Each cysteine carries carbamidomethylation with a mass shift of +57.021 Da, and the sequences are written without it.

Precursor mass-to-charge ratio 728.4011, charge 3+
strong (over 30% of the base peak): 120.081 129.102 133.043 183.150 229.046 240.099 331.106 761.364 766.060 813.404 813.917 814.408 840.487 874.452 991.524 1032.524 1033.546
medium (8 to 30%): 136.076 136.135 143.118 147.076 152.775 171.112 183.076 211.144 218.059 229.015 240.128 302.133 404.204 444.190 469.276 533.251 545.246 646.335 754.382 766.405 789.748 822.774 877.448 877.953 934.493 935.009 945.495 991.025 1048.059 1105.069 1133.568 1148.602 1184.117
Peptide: KILNNSGLPITSAIDLEDAAK (0.90)
Precursor mass error: -1.4 ppm; Share of listed intensity explained: 28%; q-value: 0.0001; Protein: Succinate--CoA ligase [GDP-forming] subunit beta, mitochondrial (SUCLG2, Q96I99); Taxon: Homo sapiens; Order taken from the database: K1-L8, E17-K21
Peak assignments: y5 = 533.25, y6 = 646.34, y7 = 761.36, y8 = 874.45, y9 = 945.50, y10 = 1032.52, y11 = 1133.57, b8 = 840.49, b9 2+ = 469.28, y1-H2O = 129.10

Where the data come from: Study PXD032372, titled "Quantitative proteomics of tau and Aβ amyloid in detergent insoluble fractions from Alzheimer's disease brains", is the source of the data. The sample analysed here came from Homo sapiens. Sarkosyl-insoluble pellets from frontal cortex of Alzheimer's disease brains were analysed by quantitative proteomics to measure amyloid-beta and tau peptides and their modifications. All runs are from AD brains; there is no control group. Recorded for this sample: material: frontal cortex; clinical group: Alzheimer's disease. The peptides come from proteins digested with Lys-N. The peptide ions were fragmented by HCD; the mass spectrometer was Orbitrap Eclipse.